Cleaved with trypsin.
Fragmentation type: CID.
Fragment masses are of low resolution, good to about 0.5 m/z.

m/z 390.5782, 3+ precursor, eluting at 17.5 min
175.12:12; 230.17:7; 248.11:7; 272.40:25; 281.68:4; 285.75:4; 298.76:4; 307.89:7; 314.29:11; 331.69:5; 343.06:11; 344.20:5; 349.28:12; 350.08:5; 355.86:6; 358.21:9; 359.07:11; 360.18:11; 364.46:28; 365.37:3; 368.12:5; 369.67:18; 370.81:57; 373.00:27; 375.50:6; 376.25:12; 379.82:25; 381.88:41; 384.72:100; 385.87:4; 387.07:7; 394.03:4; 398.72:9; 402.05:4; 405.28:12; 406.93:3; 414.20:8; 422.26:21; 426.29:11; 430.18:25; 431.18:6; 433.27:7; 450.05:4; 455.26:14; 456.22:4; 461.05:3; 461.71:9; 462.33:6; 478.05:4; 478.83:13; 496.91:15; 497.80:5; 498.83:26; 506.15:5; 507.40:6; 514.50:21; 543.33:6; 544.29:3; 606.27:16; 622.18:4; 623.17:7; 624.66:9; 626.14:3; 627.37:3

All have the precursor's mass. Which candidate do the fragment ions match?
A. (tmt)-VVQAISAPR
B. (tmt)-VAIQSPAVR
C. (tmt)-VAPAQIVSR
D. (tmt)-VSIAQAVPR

A fits best.

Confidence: 0.98
Assigned peaks: {"384.72": "p-H2O+++", "370.81": "b5++", "430.18": "y4", "272.40": "y5++", "175.12": "y1", "314.29": "b4++", "343.06": "y3", "431.18": "y4 13C", "543.33": "y5"}